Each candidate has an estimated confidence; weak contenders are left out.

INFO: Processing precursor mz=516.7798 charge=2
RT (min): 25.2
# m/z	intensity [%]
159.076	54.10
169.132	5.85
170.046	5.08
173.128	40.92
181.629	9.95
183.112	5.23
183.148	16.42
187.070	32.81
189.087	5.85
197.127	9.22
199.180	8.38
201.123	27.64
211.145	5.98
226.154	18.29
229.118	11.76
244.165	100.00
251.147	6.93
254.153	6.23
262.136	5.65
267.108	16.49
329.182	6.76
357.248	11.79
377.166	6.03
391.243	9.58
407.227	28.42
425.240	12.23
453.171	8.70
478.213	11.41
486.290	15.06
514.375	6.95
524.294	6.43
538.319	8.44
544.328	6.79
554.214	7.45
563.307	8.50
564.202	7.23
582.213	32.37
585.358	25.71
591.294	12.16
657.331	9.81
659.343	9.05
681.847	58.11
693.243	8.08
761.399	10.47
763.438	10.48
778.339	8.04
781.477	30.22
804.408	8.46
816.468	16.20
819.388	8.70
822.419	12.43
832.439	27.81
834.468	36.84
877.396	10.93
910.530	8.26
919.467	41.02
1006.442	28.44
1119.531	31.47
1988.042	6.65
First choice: ISAGIITDDK
Probability correct: 0.99
Lower-ranked matches: none
Modifications: none | Calculated mass: 1031.5499 Da | Error: -4.7 ppm | Explained intensity: 30% | Backbone bonds with an ion: 8 of 9 | Protein match: Ceramide-binding protein SVF1 (SVF1, Q05515) | Position in protein: 307-316 | Order not fixed by the main ion series: D9-K10
Peak labels:
y2 +DK: 262.14
y3 +D: 377.17
y4 +T: 478.21
y5 +I: 591.29
y7 +GI: 761.40
y8 +A: 832.44
y9 +S: 919.47
b2 +IS: 201.12
b4 +AG: 329.18
b2-H2O: 183.11
b3-H2O: 254.15
a2: 173.13
a3: 244.17

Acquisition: Taxonomy: Saccharomyces cerevisiae. Proteolysis was carried out with trypsin. Fragmentation: HCD; instrument: Orbitrap Eclipse.